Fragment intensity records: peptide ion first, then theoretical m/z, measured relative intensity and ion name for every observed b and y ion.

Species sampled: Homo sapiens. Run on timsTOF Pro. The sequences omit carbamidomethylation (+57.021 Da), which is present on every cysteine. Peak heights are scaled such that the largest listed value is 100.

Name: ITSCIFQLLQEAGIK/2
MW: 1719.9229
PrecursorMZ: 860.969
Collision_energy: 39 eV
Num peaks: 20
215.1390 21 b2
260.1969 32 y2
302.1711 25 b3
317.2183 44 y3
388.2554 42 y4
462.2017 52 b4
517.2980 60 y5
575.2858 35 b5
645.3566 92 y6
722.3542 29 b6
758.4407 100 y7
850.4128 36 b7
871.5247 88 y8
963.4968 36 b8
999.5833 66 y9
1146.6517 72 y10
1259.7358 35 y11
1333.6820 12 b11
1419.7665 21 y12
1506.7985 12 y13

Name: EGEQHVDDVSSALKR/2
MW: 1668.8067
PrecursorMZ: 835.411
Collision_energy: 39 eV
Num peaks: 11
487.3351 26 y4
574.3671 28 y5
581.2314 62 b5
661.3992 67 y6
680.2998 67 b6
760.4676 64 y7
795.3268 100 b7
875.4945 95 y8
910.3537 28 b8
990.5214 28 y9
1089.5898 69 y10

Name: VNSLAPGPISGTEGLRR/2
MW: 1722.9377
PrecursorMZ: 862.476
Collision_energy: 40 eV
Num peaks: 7
414.2347 48 b4
485.2718 69 b5
501.3256 42 y4
582.3246 84 b6
630.3682 94 y5
875.4694 100 y8
1239.6804 39 y12

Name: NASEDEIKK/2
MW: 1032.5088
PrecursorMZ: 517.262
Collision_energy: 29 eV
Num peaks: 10
186.0873 62 b2
275.2078 99 y2
388.2918 81 y3
517.3344 73 y4
632.3614 87 y5
646.2314 44 b6
761.4039 96 y6
848.4360 100 y7
887.4105 42 b8
919.4731 45 y8